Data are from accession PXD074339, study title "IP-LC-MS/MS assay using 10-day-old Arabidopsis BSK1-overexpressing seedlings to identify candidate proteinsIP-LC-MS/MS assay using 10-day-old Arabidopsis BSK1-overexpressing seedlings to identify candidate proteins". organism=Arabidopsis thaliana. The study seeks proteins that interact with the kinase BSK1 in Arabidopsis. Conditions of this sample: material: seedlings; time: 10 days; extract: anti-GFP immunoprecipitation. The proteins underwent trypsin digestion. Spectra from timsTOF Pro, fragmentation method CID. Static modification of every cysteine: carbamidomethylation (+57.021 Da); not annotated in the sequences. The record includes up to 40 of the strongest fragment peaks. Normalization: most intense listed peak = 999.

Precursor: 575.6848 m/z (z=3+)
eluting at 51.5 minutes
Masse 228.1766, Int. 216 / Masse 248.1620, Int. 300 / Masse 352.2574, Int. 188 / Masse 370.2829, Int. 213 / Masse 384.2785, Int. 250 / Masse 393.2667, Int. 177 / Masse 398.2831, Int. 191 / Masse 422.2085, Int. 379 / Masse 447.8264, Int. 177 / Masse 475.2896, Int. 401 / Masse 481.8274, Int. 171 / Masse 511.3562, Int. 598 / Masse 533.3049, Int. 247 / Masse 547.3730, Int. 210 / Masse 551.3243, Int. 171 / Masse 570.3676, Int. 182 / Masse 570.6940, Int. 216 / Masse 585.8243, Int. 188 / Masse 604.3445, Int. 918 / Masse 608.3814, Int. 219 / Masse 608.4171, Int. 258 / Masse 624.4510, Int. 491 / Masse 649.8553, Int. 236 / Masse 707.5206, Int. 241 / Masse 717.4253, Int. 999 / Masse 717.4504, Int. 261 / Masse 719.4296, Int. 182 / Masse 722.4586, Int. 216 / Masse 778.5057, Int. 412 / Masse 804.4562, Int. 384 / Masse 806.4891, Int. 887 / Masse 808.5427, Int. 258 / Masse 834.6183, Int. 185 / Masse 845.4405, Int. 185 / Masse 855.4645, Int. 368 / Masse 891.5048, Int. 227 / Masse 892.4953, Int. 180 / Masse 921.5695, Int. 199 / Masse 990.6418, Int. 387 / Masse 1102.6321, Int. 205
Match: LGLVKLPLSSLEAGVTK, probability 0.90
Chemical formula: C79H141N19O23 | Monoisotopic mass: 1724.0448 Da | Precursor error: -7.1 ppm | Bond coverage: 8 of 16 | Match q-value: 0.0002 | Order not shown by the fragments: G2-K5, P7-S9, A13-V15, T16-K17
Peak assignments:
Masse 228.1766, Int. 216 (?) / Masse 248.1620, Int. 300 (y2) / Masse 352.2574, Int. 188 (?) / Masse 370.2829, Int. 213 (?) / Masse 384.2785, Int. 250 (?) / Masse 393.2667, Int. 177 (?) / Masse 398.2831, Int. 191 (?) / Masse 422.2085, Int. 379 (?) / Masse 447.8264, Int. 177 (?) / Masse 475.2896, Int. 401 (y5) / Masse 481.8274, Int. 171 (?) / Masse 511.3562, Int. 598 (b5) / Masse 533.3049, Int. 247 (?) / Masse 547.3730, Int. 210 (?) / Masse 551.3243, Int. 171 (y11^2) / Masse 570.3676, Int. 182 (?) / Masse 570.6940, Int. 216 (?) / Masse 585.8243, Int. 188 (?) / Masse 604.3445, Int. 918 (y6) / Masse 608.3814, Int. 219 (?) / Masse 608.4171, Int. 258 (?) / Masse 624.4510, Int. 491 (b6) / Masse 649.8553, Int. 236 (?) / Masse 707.5206, Int. 241 (?) / Masse 717.4253, Int. 999 (y7) / Masse 717.4504, Int. 261 (?) / Masse 719.4296, Int. 182 (?) / Masse 722.4586, Int. 216 (?) / Masse 778.5057, Int. 412 (?) / Masse 804.4562, Int. 384 (y8) / Masse 806.4891, Int. 887 (y16^2) / Masse 808.5427, Int. 258 (?) / Masse 834.6183, Int. 185 (?) / Masse 845.4405, Int. 185 (?) / Masse 855.4645, Int. 368 (?) / Masse 891.5048, Int. 227 (?) / Masse 892.4953, Int. 180 (?) / Masse 921.5695, Int. 199 (?) / Masse 990.6418, Int. 387 (b10-H2O) / Masse 1102.6321, Int. 205 (?)